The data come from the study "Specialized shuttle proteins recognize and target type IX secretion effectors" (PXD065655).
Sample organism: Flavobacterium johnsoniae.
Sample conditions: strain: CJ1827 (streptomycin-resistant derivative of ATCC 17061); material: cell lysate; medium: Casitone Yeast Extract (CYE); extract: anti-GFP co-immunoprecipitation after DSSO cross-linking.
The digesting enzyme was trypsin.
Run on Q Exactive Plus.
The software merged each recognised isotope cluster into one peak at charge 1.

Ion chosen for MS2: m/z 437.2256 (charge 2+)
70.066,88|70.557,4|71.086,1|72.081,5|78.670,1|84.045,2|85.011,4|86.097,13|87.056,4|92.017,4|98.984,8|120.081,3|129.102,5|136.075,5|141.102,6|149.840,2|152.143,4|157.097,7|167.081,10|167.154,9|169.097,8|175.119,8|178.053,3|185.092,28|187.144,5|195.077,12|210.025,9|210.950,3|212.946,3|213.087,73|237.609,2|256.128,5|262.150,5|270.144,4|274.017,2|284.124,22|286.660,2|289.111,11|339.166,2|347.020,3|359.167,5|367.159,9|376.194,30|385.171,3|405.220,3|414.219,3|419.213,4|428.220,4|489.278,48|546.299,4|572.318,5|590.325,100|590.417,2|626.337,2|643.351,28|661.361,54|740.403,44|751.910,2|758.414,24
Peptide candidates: no confident match